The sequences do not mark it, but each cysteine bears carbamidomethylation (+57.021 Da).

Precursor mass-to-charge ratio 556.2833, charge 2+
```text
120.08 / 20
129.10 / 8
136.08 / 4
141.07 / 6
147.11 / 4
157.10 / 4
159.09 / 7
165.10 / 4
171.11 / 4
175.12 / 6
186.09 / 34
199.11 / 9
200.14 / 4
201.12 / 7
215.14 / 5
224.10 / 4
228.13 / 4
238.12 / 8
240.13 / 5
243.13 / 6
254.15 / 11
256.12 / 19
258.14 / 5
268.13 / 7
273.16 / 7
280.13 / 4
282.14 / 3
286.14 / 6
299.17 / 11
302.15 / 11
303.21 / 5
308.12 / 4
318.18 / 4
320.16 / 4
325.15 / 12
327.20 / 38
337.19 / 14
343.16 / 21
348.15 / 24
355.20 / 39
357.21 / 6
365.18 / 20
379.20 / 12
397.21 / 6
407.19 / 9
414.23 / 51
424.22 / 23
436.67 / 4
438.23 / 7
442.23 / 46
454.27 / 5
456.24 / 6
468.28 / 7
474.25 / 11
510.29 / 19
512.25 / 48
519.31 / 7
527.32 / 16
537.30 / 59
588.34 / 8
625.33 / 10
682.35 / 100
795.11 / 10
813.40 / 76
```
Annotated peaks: 147.11: y(1) +K | 365.18: y(2) +W[+31.9898] | 512.25: y(3) +F | 625.33: y(4) +L | 682.35: y(5) +G | 813.40: y(6) +M | 186.09: b(2) +AN | 299.17: b(3) +L | 129.10: y(1)-H2O | 348.15: y(2)-NH3 | 282.14: b(3)-NH3 | 302.15: int LMG | 318.18: int GLF | 120.08: immonium F
Candidate: ANLMGLFW[+31.9898]K
How sure: 90%
Modifications: dioxidation on W8
Molecular formula: C52H78N12O13S
Theoretical neutral mass: 1110.5532 Da
Mass error: -1.0 ppm
Explained intensity: 39%
Bond coverage: 7 of 8
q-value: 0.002
Neutral mass: 1110.552 Da
Stretches of unproven order: A1-N2

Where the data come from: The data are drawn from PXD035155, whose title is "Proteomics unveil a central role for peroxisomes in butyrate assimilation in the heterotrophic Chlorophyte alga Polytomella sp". The sample originates from Polytomella sp. SAG 198.80. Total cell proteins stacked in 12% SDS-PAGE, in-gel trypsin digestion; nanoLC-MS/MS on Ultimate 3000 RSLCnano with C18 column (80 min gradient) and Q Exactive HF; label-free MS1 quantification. Recorded for this sample: strain: SAG 198.80; material: cells; medium: HBP medium with butyrate (1 gC/L); time: exponential growth phase. Digestion protease: trypsin. Instrument for these spectra: Q Exactive HF.